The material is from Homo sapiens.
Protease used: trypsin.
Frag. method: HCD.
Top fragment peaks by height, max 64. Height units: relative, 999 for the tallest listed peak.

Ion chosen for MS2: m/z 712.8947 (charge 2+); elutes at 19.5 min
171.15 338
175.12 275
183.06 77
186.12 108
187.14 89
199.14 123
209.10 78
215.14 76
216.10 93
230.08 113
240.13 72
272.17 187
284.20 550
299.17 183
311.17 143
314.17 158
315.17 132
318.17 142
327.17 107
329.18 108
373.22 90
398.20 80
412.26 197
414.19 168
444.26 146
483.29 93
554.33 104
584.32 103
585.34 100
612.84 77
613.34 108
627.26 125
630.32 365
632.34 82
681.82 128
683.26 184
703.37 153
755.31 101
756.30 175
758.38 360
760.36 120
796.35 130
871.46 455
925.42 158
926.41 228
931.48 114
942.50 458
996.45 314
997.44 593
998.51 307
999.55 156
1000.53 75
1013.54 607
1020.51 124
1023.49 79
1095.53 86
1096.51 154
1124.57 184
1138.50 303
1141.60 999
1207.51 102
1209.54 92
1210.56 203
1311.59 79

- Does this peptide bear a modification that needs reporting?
  Yes, as follows: acetylation on the N-terminus.

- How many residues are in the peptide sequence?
  13 residues in total.

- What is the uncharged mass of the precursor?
  1423.775 Da = 2 × (m/z − 1.00728).

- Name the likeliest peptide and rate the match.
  {"(+42.01)-LKQAALQGEATPR": "firm, 98%"}

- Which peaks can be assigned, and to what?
  175.12 = y1+, 272.17 = y2+, 284.20 = b2+, 299.17 = internal LQG, 373.22 = y3+, 412.26 = b3+, 444.26 = y4+, 483.29 = b4+, 554.33 = b5+, 630.32 = y6+, 758.38 = y7+, 871.46 = y8+, 942.50 = y9+, 1013.54 = y10+, 1124.57 = y11-NH3+, 1141.60 = y11+

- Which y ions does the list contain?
  y1, y2, y3, y4, y6, y7, y8, y9, y10 and y11.